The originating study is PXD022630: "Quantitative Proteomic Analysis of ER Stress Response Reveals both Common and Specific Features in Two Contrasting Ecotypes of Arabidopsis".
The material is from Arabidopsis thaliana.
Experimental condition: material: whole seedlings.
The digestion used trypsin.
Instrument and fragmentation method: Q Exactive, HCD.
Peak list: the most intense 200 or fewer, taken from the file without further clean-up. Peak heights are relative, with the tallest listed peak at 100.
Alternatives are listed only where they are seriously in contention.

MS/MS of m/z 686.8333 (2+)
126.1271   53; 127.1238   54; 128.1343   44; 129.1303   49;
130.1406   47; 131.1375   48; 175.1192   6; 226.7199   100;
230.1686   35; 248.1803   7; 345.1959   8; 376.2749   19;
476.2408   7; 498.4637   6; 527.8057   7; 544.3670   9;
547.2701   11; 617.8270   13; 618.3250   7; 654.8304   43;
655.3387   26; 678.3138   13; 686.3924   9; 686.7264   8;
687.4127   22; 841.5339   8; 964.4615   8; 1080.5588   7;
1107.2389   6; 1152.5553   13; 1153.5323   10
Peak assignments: 376.2749 -> y1, 345.1959 -> b1, 476.2408 -> b2, 547.2701 -> b3, 678.3138 -> b4, 654.8304 -> precursor-CH4SO++, 230.1686 -> cleaved tag, 126.1271 -> reporter ion, 127.1238 -> reporter ion, 128.1343 -> reporter ion, 129.1303 -> reporter ion, 130.1406 -> reporter ion, 131.1375 -> reporter ion, 655.3387 -> precursor-CH4SO++ isotope
ID: [TMT6plex]-DMAMM[Oxidation]GDK[TMT6plex] - high
Elemental formula: C50[13C]8H99N11[15N]2O18S3 | Calculated monoisotopic mass: 1371.6602 Da | Error: -6.0 ppm | Matched intensity: 65% | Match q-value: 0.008 | Residues whose order the peaks leave open: M5-D7